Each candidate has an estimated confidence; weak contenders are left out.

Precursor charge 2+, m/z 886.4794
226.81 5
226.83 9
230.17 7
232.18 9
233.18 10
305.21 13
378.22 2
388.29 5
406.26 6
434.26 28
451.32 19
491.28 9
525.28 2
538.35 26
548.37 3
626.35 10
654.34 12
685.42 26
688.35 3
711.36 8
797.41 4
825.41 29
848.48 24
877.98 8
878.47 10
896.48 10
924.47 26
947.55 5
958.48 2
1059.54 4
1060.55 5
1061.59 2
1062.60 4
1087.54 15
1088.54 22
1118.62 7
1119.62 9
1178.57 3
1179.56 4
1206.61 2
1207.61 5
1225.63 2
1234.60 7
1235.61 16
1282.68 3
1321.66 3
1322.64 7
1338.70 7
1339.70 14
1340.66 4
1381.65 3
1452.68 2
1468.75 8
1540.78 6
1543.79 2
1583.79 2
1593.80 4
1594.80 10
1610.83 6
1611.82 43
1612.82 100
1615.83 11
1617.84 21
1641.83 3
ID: [+304.2071]-EGYGNVYFSK[+304.2071]
Certainty: 0.99
Next best: none
Monoisotopic mass: 1770.9438 Da
Precursor mass error: +0.3 ppm
Share of listed intensity explained: 44%
Cleavages seen: 9 of 9
Species: Bdellovibrio bacteriovorus
Neutral mass: 1770.944 Da
Annotated peaks:
ion	m/z
y1	451.32
y2	538.35
y3	685.42
y4	848.48
y5	947.55
y6	1061.59
y7	1118.62
y9	1338.70
b1	434.26
b2	491.28
b3	654.34
b4	711.36
b5	825.41
b6	924.47
b7	1087.54
b8	1234.60
a1	406.26
a3	626.35
a5	797.41
a6	896.48
a7	1059.54
a8	1206.61
cleaved tag	305.21
y7 M+1	1119.62

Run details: The biological material was derived from Bdellovibrio bacteriovorus HD100. Sample conditions: strain: HD100 and K-12 MG1655; material: cell pellet; genotype: wild type; medium: Ca/HEPES buffer. Cleaved with trypsin. Measurements were performed with Orbitrap Fusion Lumos as the instrument.